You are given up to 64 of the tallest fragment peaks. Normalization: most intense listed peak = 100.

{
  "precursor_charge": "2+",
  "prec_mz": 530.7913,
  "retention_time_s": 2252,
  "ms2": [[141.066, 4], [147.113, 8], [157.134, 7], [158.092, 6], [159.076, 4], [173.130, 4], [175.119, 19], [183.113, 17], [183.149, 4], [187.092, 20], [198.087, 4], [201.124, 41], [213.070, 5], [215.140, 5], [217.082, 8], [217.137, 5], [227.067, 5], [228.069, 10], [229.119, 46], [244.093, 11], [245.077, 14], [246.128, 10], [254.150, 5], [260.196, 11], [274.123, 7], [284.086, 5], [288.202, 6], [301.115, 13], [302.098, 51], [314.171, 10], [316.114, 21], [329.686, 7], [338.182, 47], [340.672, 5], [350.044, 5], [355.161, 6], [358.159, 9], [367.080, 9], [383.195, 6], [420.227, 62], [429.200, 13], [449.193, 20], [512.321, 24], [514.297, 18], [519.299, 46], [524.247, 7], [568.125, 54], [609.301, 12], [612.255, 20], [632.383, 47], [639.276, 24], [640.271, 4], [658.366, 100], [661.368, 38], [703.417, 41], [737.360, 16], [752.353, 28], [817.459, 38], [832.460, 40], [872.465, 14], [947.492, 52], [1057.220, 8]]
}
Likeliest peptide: LDEALVC[Carbamidomethyl]LK, 0.99
Modified residues: carbamidomethylation on C7; Elemental formula: C46H81N11O15S; Theoretical neutral mass: 1059.5634 Da; Precursor error: +4.3 ppm; Explained intensity: 37%; Bonds covered: 8 of 8; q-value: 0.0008; Order taken from the database: none
Assignments:
y(1)	147.113
y(2)	260.196
y(3)	420.227
y(4)	519.299
y(5)	632.383
y(6)	703.417
y(7)	832.460
y(8)	947.492
b(2)	229.119
b(3)	358.159
b(4)	429.200
a(2)	201.124
EAL internal	314.171
DEA internal	316.114

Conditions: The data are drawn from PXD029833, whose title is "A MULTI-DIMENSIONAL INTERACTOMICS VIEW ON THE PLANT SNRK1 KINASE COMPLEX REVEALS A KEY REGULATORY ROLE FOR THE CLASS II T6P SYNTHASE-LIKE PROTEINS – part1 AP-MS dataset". The specimen is from Arabidopsis thaliana. Proteolysis was carried out with trypsin.